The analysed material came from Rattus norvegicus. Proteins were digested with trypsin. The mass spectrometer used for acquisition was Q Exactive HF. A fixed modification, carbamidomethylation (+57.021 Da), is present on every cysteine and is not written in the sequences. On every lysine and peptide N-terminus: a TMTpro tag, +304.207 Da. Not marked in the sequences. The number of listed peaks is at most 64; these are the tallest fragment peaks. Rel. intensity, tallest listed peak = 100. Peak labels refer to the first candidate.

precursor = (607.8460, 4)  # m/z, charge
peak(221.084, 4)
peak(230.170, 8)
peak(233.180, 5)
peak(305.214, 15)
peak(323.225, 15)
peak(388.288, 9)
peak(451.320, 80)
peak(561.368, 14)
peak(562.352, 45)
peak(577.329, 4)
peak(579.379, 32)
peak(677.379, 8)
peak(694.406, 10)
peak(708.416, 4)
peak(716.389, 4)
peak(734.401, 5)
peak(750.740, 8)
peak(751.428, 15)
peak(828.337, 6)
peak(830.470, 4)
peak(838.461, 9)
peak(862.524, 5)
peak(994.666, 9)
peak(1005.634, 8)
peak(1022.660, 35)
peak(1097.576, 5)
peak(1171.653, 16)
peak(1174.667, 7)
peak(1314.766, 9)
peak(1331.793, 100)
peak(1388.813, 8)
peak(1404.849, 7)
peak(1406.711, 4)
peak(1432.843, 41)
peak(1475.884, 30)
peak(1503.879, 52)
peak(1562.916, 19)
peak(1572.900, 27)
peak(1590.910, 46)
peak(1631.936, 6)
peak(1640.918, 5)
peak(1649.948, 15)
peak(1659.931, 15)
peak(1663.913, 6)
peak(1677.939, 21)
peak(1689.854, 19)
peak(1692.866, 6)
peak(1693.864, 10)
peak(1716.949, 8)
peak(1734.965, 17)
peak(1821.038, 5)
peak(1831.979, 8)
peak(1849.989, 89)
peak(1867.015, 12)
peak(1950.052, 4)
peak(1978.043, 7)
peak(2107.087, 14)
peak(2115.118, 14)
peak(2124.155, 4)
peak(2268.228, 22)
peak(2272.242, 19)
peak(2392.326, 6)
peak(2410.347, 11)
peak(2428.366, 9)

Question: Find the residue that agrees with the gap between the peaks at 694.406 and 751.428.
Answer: The match is glycine (G): gap 57.022, residue mass 57.021.

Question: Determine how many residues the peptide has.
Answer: A total of 14 residues.

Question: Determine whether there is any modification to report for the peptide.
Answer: No, none to report.

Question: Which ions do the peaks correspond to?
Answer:
| m/z | ion |
|---|---|
| 1331.793 | b6 |
| 1849.989 | b12 |
| 451.320 | y1 |
| 1503.879 | b8 |
| 1590.910 | b9 |
| 562.352 | y2-NH3 |
| 1432.843 | b7 |
| 1022.660 | b3 |
| 579.379 | y2 |
| 1475.884 | a8 |
| 1572.900 | b9-H2O |
| 1677.939 | b10 |
| 1562.916 | a9 |
| 1734.965 | b11 |
| 751.428 | y4 |
| 1659.931 | b10-H2O |
| 305.214 | whole tag |
| 1649.948 | a10 |
| 561.368 | y2-H2O |
| 694.406 | y3 |
| 994.666 | a3 |
| 2428.366 | prec |
| 838.461 | y5 |
| 1314.766 | b6-NH3 |
| 1005.634 | b3-NH3 |
| 677.379 | y3-NH3 |
| 1716.949 | b11-H2O |
| 1831.979 | b12-H2O |
| 1978.043 | b13 |
| 1404.849 | a7 |
| 734.401 | y4-NH3 |
| 1097.576 | y8 |
| 830.470 | b10-H2O 2+ |
| 708.416 | b7-NH3 2+ |
| 1406.711 | y11 |
| 1950.052 | y13-H2O |

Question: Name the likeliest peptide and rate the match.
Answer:
#1 RKEPPDTASSGDQK, probability 0.99

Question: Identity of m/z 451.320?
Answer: m/z 451.320 is y1: the last residue (K), charge 1+.